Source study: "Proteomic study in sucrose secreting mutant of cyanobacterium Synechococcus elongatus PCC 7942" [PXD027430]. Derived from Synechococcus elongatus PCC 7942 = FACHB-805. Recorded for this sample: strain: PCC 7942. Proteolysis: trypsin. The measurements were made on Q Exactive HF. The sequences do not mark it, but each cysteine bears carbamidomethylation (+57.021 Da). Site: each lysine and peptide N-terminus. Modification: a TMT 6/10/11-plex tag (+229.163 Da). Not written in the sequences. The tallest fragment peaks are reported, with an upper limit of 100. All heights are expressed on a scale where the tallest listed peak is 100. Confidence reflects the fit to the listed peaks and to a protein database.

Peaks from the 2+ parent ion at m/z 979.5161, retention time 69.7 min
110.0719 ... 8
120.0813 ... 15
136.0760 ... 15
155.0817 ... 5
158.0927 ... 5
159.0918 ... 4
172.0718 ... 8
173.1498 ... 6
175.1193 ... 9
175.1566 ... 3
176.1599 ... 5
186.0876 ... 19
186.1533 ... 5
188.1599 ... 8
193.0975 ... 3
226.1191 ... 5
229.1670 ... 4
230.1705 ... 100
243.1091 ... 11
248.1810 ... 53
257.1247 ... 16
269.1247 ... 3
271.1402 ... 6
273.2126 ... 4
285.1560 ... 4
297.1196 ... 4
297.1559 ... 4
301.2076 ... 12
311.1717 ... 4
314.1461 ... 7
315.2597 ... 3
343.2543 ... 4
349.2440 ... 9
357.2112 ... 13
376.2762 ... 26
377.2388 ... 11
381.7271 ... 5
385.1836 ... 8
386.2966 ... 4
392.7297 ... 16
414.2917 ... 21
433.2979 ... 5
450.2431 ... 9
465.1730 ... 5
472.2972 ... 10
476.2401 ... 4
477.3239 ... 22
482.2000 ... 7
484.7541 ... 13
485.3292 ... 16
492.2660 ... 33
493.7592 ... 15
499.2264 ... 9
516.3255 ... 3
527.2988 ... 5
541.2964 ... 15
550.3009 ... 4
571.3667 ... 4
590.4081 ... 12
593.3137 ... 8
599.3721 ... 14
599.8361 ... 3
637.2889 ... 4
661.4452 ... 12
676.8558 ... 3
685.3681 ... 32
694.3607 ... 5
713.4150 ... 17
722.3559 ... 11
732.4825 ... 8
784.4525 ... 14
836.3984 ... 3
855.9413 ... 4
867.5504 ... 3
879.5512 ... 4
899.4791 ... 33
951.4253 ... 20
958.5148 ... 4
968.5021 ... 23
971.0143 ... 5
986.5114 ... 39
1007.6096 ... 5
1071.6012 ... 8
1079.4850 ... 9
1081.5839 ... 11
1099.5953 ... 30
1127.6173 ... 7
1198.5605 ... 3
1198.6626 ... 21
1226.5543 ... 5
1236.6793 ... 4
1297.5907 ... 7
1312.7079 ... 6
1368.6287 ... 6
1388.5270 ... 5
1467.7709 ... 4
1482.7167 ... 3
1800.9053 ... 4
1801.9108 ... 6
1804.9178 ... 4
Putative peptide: FDTEGGDQFAALTK [0.99]
Intensity explained: 32%; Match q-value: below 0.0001; Neutral mass: 1957.018 Da
Annotated peaks: 376.2762: y1, 477.3239: y2, 590.4081: y3, 661.4452: y4, 732.4825: y5, 879.5512: y6, 1007.6096: y7, 1236.6793: y10, 377.2388: b1, 492.2660: b2, 593.3137: b3, 722.3559: b4, 836.3984: b6, 951.4253: b7, 1079.4850: b8, 1226.5543: b9, 1297.5907: b10, 1368.6287: b11, 349.2440: a1, 694.3607: a4, 1198.5605: a9, 357.2112: internal AALT, 120.0813: immonium F, 230.1705: intact tag